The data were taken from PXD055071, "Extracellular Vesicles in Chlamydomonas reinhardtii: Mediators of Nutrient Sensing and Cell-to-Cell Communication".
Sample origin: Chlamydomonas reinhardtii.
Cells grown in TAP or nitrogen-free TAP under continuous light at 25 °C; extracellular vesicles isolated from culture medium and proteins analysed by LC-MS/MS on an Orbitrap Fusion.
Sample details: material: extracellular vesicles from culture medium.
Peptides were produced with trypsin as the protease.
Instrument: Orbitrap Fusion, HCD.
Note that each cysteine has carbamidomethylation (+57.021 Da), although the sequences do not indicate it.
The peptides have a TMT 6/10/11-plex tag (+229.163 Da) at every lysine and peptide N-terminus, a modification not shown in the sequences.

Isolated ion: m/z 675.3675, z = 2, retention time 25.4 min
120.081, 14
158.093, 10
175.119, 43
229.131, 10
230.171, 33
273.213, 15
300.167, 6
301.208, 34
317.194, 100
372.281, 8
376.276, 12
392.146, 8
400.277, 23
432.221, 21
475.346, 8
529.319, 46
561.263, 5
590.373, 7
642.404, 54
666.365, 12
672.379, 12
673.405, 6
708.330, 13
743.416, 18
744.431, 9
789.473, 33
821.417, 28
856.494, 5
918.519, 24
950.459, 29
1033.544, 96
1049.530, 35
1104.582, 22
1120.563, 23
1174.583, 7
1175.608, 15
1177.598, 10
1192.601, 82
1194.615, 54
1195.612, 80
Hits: {"AVELFEDAAR": "99%"}
Molecular formula: C57[13C]4H97N14[15N]O19
Theoretical neutral mass: 1348.7190 Da
Mass error: +1.1 ppm
Share of listed intensity explained: 69%
Cleavages seen: 9 of 9
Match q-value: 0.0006
Protein match: Uncharacterized protein (CHLRE_02g099150v5, A8I1Y7)
Position in protein: 173-182
Neutral mass: 1348.720 Da
Peak assignments: 120.081 (imm. F), 158.093 (y1-NH3), 175.119 (y1), 229.131 (y2-NH3), 230.171 (tag ion), 273.213 (a1), 300.167 (y3-NH3), 301.208 (b1), 317.194 (y3), 372.281 (a2), 392.146 (int. FED), 400.277 (b2), 432.221 (y4), 529.319 (b3), 561.263 (y5), 642.404 (b4), 666.365 (precursor-H2O²⁺), 708.330 (y6), 789.473 (b5), 821.417 (y7), 918.519 (b6), 950.459 (y8), 1033.544 (b7), 1049.530 (y9), 1104.582 (b8), 1175.608 (b9)